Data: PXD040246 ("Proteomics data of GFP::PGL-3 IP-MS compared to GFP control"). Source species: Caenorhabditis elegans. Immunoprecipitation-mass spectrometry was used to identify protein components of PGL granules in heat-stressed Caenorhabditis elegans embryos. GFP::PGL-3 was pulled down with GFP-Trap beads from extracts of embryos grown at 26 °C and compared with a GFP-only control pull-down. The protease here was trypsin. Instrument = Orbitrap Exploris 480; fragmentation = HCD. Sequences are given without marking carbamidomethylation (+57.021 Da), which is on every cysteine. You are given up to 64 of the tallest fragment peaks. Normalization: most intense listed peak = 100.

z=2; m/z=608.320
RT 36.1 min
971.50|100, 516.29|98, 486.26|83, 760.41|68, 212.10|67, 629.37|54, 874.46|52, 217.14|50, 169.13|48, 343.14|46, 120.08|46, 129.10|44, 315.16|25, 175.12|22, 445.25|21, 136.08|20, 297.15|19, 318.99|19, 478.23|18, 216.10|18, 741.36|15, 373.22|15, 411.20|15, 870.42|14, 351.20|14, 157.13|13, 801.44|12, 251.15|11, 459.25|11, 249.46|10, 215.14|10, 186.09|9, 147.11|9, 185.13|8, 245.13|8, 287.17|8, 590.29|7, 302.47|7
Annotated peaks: y1 +R (175.12), y4 +AQA (445.25), y5 +A (516.29), y6 +I (629.37), y7 +M (760.41), y8 +N (874.46), y9 +P (971.50), y9^2+ (486.26), b2 +LM (245.13), a2 (217.14), internal IA-CO (157.13), internal IA (185.13), internal PN (212.10), internal MPN (343.14)
Peptide matches:
1. LMPNMIAAQAR [very high, 99%]
Chemical formula: C51H90N16O14S2
Calculated monoisotopic mass: 1214.6264 Da
Share of listed intensity explained: 62%
Backbone bonds with an ion: 7 of 10
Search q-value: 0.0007
Source protein: AP-3 complex subunit beta (apb-3, O45718)
Protein positions: 447-457
Taxon: Caenorhabditis elegans
Residues whose order the peaks leave open: L1-M2, A8-A10